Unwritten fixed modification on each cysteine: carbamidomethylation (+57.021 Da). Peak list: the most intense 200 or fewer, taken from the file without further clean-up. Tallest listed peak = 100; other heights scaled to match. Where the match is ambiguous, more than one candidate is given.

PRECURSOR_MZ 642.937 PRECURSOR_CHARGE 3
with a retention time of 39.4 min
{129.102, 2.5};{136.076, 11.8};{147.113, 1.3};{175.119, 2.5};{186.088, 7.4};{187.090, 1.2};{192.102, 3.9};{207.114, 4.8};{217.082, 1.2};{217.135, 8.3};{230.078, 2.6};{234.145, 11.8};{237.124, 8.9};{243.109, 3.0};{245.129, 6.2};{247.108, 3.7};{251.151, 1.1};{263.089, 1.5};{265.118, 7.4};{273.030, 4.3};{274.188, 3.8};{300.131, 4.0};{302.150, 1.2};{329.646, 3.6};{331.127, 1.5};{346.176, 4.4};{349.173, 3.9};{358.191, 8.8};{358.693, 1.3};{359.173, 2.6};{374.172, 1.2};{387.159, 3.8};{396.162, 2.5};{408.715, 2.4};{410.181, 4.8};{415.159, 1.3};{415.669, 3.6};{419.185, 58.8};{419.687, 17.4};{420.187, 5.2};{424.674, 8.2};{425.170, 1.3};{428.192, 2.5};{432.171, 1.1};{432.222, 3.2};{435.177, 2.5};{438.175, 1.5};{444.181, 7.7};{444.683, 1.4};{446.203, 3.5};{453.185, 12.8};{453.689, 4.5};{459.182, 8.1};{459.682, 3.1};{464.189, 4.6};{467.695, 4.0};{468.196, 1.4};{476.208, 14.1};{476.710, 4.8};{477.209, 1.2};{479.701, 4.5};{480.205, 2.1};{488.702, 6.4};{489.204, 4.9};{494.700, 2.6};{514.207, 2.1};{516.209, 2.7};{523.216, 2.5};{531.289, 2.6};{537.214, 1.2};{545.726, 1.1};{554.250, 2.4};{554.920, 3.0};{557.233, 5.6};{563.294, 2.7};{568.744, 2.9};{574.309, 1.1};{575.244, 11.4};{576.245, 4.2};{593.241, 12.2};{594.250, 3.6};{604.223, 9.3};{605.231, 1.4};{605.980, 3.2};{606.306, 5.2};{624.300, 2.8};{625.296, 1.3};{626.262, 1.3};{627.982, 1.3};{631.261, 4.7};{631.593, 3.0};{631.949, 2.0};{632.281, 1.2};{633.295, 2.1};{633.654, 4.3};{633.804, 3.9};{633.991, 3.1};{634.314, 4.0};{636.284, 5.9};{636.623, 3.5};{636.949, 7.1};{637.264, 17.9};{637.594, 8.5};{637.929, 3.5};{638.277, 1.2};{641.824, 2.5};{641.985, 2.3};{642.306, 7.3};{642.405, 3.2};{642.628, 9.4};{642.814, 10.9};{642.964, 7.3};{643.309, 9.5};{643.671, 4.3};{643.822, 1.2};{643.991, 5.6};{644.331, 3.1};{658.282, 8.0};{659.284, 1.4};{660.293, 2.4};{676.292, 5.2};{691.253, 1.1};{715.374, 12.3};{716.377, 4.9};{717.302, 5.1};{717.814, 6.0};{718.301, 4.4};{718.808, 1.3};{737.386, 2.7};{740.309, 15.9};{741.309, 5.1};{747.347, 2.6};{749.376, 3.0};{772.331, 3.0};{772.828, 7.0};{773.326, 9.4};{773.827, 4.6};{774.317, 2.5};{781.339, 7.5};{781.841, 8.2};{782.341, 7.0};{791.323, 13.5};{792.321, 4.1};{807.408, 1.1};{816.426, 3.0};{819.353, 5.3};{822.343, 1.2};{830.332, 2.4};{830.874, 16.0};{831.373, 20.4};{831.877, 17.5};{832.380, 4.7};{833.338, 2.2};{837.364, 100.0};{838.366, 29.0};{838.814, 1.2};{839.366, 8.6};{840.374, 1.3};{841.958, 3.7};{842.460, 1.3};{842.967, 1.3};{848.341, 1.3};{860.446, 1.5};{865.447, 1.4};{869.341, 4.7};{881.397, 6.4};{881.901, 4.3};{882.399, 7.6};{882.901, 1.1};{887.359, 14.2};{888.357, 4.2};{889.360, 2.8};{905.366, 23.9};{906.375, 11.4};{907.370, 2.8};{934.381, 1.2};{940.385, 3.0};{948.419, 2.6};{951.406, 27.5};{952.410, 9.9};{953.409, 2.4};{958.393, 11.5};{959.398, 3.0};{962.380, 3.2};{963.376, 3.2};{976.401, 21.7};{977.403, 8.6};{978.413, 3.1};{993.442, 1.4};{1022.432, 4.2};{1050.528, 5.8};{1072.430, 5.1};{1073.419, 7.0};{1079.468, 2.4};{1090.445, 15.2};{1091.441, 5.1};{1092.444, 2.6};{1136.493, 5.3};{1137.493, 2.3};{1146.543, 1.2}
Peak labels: y1 +K at 147.113 | y2 +S at 234.145 | y3 +D at 349.173 | y5 +ED at 593.241 | y6 +F at 740.309 | y7 +P at 837.364 | y7++ at 419.185 | y8 +N at 951.406 | y8++ at 476.208 | y9 +A at 1022.432 | y10 +G at 1079.468 | y11 +G at 1136.493 | y11++ at 568.744 | y12++ +N[Deamidated] at 626.262 | b2 +PF at 245.129 | b3 +G at 302.150 | b4 +G at 359.173 | b5 +S at 446.203 | b6 +E at 575.244 | b7 +T at 676.292 | b8 +N[Deamidated] at 791.323 | b9 +G at 848.341 | b10 +G at 905.366 | b11 +A at 976.401 | b12 +N at 1090.445 | y1-H2O at 129.102 | y7-H2O at 819.353 | y7-H2O++ at 410.181 | y8-NH3 at 934.381 | y8-NH3++ at 467.695 | y17-NH3++ at 833.338 | b5-H2O at 428.192 | b6-H2O at 557.233 | b7-H2O at 658.282 | b9-H2O at 830.332 | b10-H2O at 887.359 | b11-H2O at 958.393 | b12-H2O at 1072.430 | b12-NH3 at 1073.419 | a2 at 217.135 | precursor-NH3+++ at 637.264 | int AN at 186.088 | int SE at 217.082 | int N[Deamidated]GG at 230.078 | int GAN at 243.109 | int GGAN at 300.131 | int GGSE at 331.127 | int PFE at 374.172 | int PFEDD at 604.223 | int PFEDDS at 691.253 | int AN isotope at 187.090 | y7++ isotope at 419.687 | y7++ 2nd isotope at 420.187 | y8-NH3++ isotope at 468.196 | y8++ isotope at 476.710 | y8++ 2nd isotope at 477.209 | b6 isotope at 576.245 | int PFEDD isotope at 605.231 | precursor-NH3+++ isotope at 637.594 | precursor-NH3+++ 2nd isotope at 637.929 | b7-H2O isotope at 659.284 | y6 isotope at 741.309 | b8 isotope at 792.321 | y7 isotope at 838.366 | y7 2nd isotope at 839.366 | y7 3rd isotope at 840.374 | b10-H2O isotope at 888.357 | b10-H2O 2nd isotope at 889.360 | b10 isotope at 906.375 | b10 2nd isotope at 907.370 | y8 isotope at 952.410 | y8 2nd isotope at 953.409 | b11-H2O isotope at 959.398 | b11 isotope at 977.403 | b11 2nd isotope at 978.413 | b12 isotope at 1091.441 | b12 2nd isotope at 1092.444 | y11 isotope at 1137.493
Peptide: PFGGSETN[Deamidated]GGANPFEDDSK
Conf.: 99%
Not ruled out: none close
Monoisotopic mass: 1925.7915 Da
Cleavages seen: 16 of 18
Organism: Homo sapiens
Neutral mass: 1925.789 Da
Order taken from the database: P1-F2, E15-D16

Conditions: Sample source (organism): Homo sapiens. These are HCD spectra.